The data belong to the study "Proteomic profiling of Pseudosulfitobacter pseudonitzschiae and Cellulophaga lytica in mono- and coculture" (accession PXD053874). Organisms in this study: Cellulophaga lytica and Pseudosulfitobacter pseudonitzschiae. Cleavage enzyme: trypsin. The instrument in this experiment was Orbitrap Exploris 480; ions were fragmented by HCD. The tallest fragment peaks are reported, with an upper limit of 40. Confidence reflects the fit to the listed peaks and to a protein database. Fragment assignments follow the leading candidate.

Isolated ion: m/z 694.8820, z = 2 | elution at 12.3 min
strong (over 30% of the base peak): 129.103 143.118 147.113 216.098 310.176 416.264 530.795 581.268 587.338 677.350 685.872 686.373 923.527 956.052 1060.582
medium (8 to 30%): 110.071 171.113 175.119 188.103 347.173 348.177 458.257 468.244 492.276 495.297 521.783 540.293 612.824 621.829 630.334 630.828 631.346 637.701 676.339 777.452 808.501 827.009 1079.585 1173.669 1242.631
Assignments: 147.113 [y1 +K]; 310.176 [y2 +Y]; 808.501 [y6]; 923.527 [y7 +N(deam)]; 1060.582 [y8 +H]; 530.795 [y8(2+)]; 1173.669 [y9 +L]; 587.338 [y9(2+)]; 216.098 [b2 +NT]; 581.268 [b5 +LHN(deam)]; 1079.585 [b9]; 540.293 [b9(2+)]; 621.829 [b10(2+) +Y]; 129.103 [y1-18]; 521.783 [y8-18(2+)]; 676.339 [b6-18]; 612.824 [b10-18(2+)]; 188.103 [a2]; 685.872 [p-18(2+)]; 686.373 [p-17(2+)]; 110.071 [imm(H)]
Peptide: NTLHN(deam)LKEKYK (99%)
Mods: deamidation on N5
Chemical formula: C62H101N17O19
Theoretical neutral mass: 1387.7460 Da
Cleavages seen: 6 of 10
Protein: Na(+)-translocating NADH-quinone reductase subunit B (nqrB, F0RB64)
Position in protein: 5-15
Observed mass: 1387.749 Da